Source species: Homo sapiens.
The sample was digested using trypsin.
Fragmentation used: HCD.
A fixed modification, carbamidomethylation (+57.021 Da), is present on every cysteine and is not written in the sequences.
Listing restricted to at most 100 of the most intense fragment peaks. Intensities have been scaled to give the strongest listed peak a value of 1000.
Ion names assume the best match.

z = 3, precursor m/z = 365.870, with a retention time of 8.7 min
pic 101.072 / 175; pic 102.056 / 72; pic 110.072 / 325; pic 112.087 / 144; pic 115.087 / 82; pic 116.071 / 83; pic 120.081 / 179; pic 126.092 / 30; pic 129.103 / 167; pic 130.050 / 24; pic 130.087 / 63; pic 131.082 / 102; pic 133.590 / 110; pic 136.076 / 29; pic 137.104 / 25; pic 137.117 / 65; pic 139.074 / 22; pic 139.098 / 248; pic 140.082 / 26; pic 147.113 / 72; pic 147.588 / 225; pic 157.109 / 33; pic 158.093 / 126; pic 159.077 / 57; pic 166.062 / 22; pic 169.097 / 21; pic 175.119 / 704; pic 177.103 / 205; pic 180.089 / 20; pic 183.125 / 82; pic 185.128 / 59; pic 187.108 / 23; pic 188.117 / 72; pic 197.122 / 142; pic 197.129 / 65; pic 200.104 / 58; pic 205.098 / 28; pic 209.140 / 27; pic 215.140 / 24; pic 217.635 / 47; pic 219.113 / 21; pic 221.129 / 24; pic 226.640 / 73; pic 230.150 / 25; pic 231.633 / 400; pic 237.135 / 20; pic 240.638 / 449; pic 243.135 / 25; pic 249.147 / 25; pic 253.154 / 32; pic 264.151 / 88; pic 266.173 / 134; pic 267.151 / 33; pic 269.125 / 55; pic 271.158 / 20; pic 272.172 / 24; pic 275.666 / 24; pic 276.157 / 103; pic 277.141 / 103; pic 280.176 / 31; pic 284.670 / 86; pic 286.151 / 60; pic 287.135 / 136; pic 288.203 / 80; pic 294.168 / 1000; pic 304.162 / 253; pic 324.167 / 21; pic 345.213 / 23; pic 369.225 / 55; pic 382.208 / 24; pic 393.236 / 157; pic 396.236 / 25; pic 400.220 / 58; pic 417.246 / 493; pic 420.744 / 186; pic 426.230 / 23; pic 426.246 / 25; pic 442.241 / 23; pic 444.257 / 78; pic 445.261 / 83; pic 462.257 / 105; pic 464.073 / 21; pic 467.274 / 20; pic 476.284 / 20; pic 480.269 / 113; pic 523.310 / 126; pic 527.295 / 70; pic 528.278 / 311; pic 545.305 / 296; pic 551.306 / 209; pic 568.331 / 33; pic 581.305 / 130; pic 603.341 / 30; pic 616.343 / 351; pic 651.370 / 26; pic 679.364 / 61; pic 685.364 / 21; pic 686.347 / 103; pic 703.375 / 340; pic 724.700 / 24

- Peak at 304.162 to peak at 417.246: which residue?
  Gap 113.084: leucine or isoleucine (L/I), residue mass 113.084.

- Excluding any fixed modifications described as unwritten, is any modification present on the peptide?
  None to report.

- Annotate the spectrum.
  y1	175.119
y2	304.162
y3	417.246
y4	545.305
y5	616.343
y6	703.375
b2	294.168
b2++	147.588
b3	393.236
b3++	197.122
b4	480.269
b4++	240.638
b5	551.306
b5++	276.157
b6	679.364
y1-H2O	157.109
y1-NH3	158.093
y2-H2O	286.151
y2-NH3	287.135
y3-NH3	400.220
y4-H2O	527.295
y4-NH3	528.278
y4-H2O++	264.151
y6-H2O	685.364
y6-NH3	686.347
b2-NH3	277.141
b2-NH3++	139.074
b3-H2O++	188.117
b4-H2O	462.257
b4-H2O++	231.633
b5-H2O++	267.151
a2	266.173
a5	523.310
a6	651.370
internal SA-CO	131.082
internal SA	159.077
internal VS-H2O	169.097
internal VS	187.108
internal AQ	200.104
internal HV-CO	209.140
internal LE-CO	215.140
internal HV	237.135
internal LE	243.135
internal HVS	324.167
imm(Q)	101.072
imm(E)	102.056
imm(H)	110.072
imm(R-NH3)	112.087

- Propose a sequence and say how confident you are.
  RHVSAQLER
Match confidence: 90%

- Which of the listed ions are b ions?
  b2, b3, b4, b5 and b6.

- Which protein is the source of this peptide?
  Catenin delta-1 (CTNND1, O60716), residues 35 to 43.

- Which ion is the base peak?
  The peak at m/z 294.168 is the ion b2, which here means the first 2 residues (RH), charge 1+.